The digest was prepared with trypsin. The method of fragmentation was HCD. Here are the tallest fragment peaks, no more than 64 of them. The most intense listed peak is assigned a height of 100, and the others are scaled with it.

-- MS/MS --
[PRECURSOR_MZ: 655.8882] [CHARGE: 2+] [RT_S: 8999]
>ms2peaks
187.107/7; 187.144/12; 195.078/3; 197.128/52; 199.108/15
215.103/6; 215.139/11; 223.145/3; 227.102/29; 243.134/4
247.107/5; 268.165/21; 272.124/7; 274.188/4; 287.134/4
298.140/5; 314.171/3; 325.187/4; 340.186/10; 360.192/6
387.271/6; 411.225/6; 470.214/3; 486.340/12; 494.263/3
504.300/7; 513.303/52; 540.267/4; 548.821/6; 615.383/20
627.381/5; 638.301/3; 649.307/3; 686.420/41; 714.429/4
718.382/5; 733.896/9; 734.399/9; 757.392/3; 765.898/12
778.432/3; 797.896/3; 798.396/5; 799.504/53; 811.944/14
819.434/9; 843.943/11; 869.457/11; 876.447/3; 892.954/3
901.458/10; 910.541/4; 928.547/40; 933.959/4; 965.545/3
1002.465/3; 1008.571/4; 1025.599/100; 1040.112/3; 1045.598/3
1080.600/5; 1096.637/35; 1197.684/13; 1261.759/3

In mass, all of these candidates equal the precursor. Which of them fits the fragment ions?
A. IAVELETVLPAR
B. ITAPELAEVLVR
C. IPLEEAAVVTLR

Answer: B
How many b and y ions match? 1 for A, 13 for B and 1 for C.

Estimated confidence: 99%
Fragment assignments:
* 274.188 = y2
* 387.271 = y3
* 486.340 = y4
* 615.383 = y5
* 686.420 = y6
* 799.504 = y7
* 928.547 = y8
* 1025.599 = y9
* 513.303 = y9^2
* 1096.637 = y10
* 548.821 = y10^2
* 1197.684 = y11
* 215.139 = b2
* 910.541 = y8-H2O
* 1008.571 = y9-NH3
* 504.300 = y9-H2O^2
* 197.128 = b2-H2O
* 268.165 = b3-H2O
* 494.263 = b5-H2O
* 187.144 = a2
* 199.108 = internal-PE-CO
* 227.102 = internal-PE
* 243.134 = internal-EL
* 298.140 = internal-APE
* 314.171 = internal-ELA
* 340.186 = internal-PEL
* 411.225 = internal-APEL
* 540.267 = internal-PELAE